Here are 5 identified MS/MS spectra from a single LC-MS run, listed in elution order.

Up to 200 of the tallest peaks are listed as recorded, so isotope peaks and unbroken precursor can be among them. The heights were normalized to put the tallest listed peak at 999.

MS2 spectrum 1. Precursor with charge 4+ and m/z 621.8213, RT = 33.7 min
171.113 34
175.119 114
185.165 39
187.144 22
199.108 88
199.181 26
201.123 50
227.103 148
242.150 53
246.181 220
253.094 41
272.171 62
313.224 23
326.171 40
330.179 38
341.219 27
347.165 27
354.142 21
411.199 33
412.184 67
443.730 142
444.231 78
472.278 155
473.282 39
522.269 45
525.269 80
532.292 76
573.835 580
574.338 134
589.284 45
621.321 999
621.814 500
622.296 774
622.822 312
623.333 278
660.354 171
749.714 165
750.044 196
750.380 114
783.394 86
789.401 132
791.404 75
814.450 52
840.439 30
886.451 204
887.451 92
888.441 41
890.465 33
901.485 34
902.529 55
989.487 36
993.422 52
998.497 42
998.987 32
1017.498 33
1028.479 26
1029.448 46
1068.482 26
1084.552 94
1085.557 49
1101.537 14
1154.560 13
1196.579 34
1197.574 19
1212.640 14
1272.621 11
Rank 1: QGKDIYTIDHTKPTPESTPEVK
Confidence: 90%
Chemical formula: C109H174N28O38; Monoisotopic mass: 2483.2544 Da; Error: +0.7 ppm; Matched intensity: 30%; Cleavages seen: 9 of 21; Precursor neutral mass: 2483.256 Da; Residues whose order the peaks leave open: Q1-Y6, T7-I8, D9-T11, P13-T14, S17-T18, P19-E20, V21-K22
Matched peaks:
- 171.11: PT-CO internal
- 199.11: PT internal
- 227.10: PE internal
- 246.18: y2
- 253.09: DH internal
- 326.17: PEV internal
- 354.14: DHT internal
- 411.20: b4-H2O
- 412.18: b4-NH3
- 443.73: y8(2+)
- 444.23: y8(2+) M+1
- 472.28: y4
- 473.28: y4 M+1
- 525.27: b5-NH3
- 660.35: y6
- 783.39: y14(2+)
- 789.40: y7
- 791.40: b14-NH3(2+)
- 886.45: y8
- 887.45: y8 M+1
- 890.47: y16(2+)
- 901.49: b8-H2O
- 1017.50: b9-NH3
- 1084.55: y10
- 1085.56: y10 M+1
- 1212.64: y11
- 1272.62: b11

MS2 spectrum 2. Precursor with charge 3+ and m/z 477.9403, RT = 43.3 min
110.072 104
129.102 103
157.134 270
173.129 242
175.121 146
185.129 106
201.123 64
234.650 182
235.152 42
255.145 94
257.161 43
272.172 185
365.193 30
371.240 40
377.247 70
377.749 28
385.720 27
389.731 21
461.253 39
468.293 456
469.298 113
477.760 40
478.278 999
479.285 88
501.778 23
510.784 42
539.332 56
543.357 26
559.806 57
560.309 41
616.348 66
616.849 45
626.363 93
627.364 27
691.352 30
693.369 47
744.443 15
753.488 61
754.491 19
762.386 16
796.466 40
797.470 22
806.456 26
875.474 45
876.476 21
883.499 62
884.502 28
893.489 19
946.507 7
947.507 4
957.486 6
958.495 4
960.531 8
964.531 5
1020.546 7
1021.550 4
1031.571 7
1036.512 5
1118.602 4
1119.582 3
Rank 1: ALLNHSGLSAPVPR
Confidence: 99%
Chemical formula: C63H106N20O18; Monoisotopic mass: 1430.7994 Da; Error: -0.2 ppm; Matched intensity: 83%; Cleavages seen: 11 of 13; Precursor neutral mass: 1430.799 Da; Residues whose order the peaks leave open: A1-L2, L3-N4
Matched peaks:
- 110.07: imm. H
- 157.13: a2
- 173.13: LS-CO internal
- 175.12: y1
- 185.13: b2
- 201.12: LS internal
- 234.65: y4(2+)
- 235.15: y4(2+) M+1
- 255.15: y2-NH3
- 272.17: y2
- 365.19: LNH internal
- 371.24: y3
- 389.73: y8-H2O(2+)
- 468.29: y4
- 469.30: y4 M+1
- 478.28: LLNH internal
- 479.29: LLNH internal M+1
- 501.78: y10-H2O(2+)
- 510.78: y10(2+)
- 539.33: y5
- 626.36: y6
- 627.36: y6 M+1
- 693.37: b7
- 796.47: y8
- 797.47: y8 M+1
- 806.46: b8
- 875.47: b9-H2O
- 876.48: b9-H2O M+1
- 883.50: y9
- 884.50: y9 M+1
- 893.49: b9
- 946.51: b10-H2O
- 947.51: b10-H2O M+1
- 964.53: b10

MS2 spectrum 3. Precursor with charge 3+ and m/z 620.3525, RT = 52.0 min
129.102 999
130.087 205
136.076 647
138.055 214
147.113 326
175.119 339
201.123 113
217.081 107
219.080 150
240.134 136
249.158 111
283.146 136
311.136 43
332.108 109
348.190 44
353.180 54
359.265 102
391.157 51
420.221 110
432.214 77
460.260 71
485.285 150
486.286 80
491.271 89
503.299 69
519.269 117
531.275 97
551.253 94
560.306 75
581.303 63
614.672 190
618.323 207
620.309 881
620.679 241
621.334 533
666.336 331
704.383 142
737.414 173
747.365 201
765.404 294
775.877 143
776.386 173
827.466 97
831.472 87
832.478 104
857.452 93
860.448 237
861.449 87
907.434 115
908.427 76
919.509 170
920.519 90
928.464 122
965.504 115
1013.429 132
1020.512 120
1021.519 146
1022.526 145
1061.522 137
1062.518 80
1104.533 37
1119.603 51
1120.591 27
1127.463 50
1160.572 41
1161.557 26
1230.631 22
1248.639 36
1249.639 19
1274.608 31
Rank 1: KQQLLESLSKETDVLK
Confidence: 90%
Chemical formula: C81H143N21O28; Monoisotopic mass: 1858.0411 Da; Error: -2.9 ppm; Matched intensity: 22%; Cleavages seen: 6 of 15; Precursor neutral mass: 1858.036 Da; Residues whose order the peaks leave open: K1-S7, E11-D13, V14-L15
Matched peaks:
- 129.10: y1-H2O
- 130.09: y1-NH3
- 147.11: y1
- 240.13: b2-NH3
- 359.27: y3
- 460.26: y8(2+)
- 704.38: y6
- 827.47: b7
- 832.48: y7
- 919.51: y8
- 920.52: y8 M+1

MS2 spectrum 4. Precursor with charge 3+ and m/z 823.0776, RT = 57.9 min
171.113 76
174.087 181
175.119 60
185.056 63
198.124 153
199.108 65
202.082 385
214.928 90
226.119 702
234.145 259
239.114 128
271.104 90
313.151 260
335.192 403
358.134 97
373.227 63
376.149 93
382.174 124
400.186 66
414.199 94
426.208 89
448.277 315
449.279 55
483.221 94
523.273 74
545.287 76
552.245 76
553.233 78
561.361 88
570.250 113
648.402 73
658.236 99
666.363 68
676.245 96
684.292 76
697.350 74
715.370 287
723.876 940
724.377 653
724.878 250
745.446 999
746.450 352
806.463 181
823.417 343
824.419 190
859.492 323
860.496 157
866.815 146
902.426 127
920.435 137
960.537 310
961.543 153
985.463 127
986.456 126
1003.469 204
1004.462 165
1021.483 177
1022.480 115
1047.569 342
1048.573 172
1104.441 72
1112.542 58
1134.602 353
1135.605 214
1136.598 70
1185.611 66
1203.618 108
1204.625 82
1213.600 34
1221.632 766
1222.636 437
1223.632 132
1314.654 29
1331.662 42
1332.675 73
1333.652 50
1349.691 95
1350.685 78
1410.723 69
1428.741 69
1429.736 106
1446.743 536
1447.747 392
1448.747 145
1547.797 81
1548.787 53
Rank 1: NSSSSGSSLLTPQSSSTNPSLLTSK
Confidence: 99%
Chemical formula: C100H171N29O43; Monoisotopic mass: 2466.2086 Da; Error: +1.0 ppm; Matched intensity: 80%; Cleavages seen: 15 of 24; Precursor neutral mass: 2466.211 Da; Residues whose order the peaks leave open: N1-S2, S5-L10, P19-S20, S24-K25
Matched peaks:
- 171.11: TP-CO internal
- 174.09: a2
- 185.06: b2-NH3
- 198.12: PQ-CO internal
- 199.11: TP internal
- 202.08: b2
- 226.12: PQ internal
- 234.15: y2
- 271.10: b3-H2O
- 313.15: PQS internal
- 335.19: y3
- 358.13: b4-H2O
- 373.23: y7(2+)
- 376.15: b4
- 400.19: PQSS internal
- 414.20: TPQS internal
- 448.28: y4
- 449.28: y4 M+1
- 561.36: y5
- 715.37: y14-NH3(2+)
- 723.88: y14(2+)
- 724.38: y14(2+) M+1
- 724.88: y14(2+) M+2
- 745.45: y7
- 746.45: y7 M+1
- 859.49: y8
- 860.50: y8 M+1
- 902.43: b10-H2O
- 920.44: b10
- 960.54: y9
- 961.54: y9 M+1
- 1003.47: b11-H2O
- 1021.48: b11
- 1022.48: b11 M+1
- 1047.57: y10
- 1048.57: y10 M+1
- 1134.60: y11
- 1135.61: y11 M+1
- 1203.62: y12-H2O
- 1204.63: y12-H2O M+1
- 1221.63: y12
- 1222.64: y12 M+1
- 1223.63: y12 M+2
- 1332.68: y13-NH3
- 1349.69: y13
- 1350.69: y13 M+1
- 1428.74: y14-H2O
- 1429.74: y14-H2O M+1
- 1446.74: y14
- 1447.75: y14 M+1
- 1448.75: y14 M+2
- 1547.80: y15
- 1548.79: y15 M+1

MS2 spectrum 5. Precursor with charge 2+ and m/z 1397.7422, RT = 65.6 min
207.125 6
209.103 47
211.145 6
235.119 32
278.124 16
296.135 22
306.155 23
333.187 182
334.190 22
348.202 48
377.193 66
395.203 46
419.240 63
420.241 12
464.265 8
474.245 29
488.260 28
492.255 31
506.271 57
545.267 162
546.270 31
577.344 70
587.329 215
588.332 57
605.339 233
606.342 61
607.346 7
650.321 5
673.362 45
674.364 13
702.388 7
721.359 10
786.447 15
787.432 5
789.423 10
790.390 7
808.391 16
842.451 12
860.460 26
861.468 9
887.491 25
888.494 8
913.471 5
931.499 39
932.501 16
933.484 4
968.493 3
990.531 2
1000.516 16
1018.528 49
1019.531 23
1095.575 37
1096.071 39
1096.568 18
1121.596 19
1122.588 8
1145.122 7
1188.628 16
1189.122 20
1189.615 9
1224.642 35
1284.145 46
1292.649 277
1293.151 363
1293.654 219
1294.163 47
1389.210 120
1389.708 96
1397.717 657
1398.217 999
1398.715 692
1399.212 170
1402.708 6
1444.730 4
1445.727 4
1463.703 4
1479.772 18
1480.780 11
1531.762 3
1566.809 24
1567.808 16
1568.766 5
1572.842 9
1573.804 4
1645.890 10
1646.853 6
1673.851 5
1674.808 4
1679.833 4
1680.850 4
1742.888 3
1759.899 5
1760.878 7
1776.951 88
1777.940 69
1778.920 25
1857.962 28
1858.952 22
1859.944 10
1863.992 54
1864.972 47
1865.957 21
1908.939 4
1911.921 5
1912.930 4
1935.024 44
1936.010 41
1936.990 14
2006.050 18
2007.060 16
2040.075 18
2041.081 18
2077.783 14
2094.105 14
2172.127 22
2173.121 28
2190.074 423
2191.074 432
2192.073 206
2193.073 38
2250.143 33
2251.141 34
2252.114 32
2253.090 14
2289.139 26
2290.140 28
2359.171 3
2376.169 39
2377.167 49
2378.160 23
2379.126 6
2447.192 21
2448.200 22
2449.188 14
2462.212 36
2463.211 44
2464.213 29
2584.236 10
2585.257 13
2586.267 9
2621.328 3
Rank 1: LPHASVPSAASPLSSGLTSFTLKPDGTR
Confidence: 99%
Chemical formula: C123H200N34O40; Monoisotopic mass: 2793.4661 Da; Error: +1.3 ppm; Matched intensity: 32%; Cleavages seen: 19 of 27; Precursor neutral mass: 2793.470 Da; Residues whose order the peaks leave open: L1-P2, P12-L13, S15-L17, S19-F20, P24-D25, G26-R28
Matched peaks:
- 207.13: PH-CO internal
- 209.10: HA internal
- 211.15: b2
- 235.12: PH internal
- 278.12: HAS-H2O internal
- 296.14: HAS internal
- 306.16: PHA internal
- 333.19: y3
- 334.19: y3 M+1
- 348.20: b3
- 395.20: HASV internal
- 419.24: b4
- 420.24: b4 M+1
- 488.26: b5-H2O
- 492.26: PHASV internal
- 506.27: b5
- 545.27: y5
- 546.27: y5 M+1
- 577.34: a6
- 587.33: b6-H2O
- 588.33: b6-H2O M+1
- 605.34: b6
- 606.34: b6 M+1
- 607.35: b6 M+2
- 673.36: y6
- 674.36: y6 M+1
- 702.39: b7
- 786.45: y7
- 789.42: b8
- 842.45: b9-H2O
- 860.46: b9
- 861.47: b9 M+1
- 887.49: y8
- 888.49: y8 M+1
- 931.50: b10
- 932.50: b10 M+1
- 990.53: a11
- 1000.52: b11-H2O
- 1018.53: b11
- 1019.53: b11 M+1
- 1095.58: y22(2+)
- 1096.07: y22(2+) M+1
- 1096.57: y22(2+) M+2
- 1121.60: y10
- 1145.12: y23(2+)
- 1188.63: y24(2+)
- 1189.12: y24(2+) M+1
- 1189.62: y24(2+) M+2
- 1284.15: y26-NH3(2+)
- 1389.21: prec-NH3(2+)
- 1389.71: prec-NH3(2+) M+1
- 1479.77: y14
- 1480.78: y14 M+1
- 1566.81: y15
- 1567.81: y15 M+1
- 1572.84: b17
- 1742.89: b19-H2O
- 1759.90: y17-NH3
- 1776.95: y17
- 1777.94: y17 M+1
- 1863.99: y18
- 1935.02: y19
- 2006.05: y20
- 2007.06: y20 M+1
- 2172.13: y22-H2O
- 2173.12: y22-H2O M+1

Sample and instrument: The sample comes from Mus musculus. Conditions of this sample: material: nuclear extract; extract: GFP-trap immunoprecipitate. Peptides were generated by digestion with trypsin. Data were collected with HCD fragmentation on Q Exactive HF-X.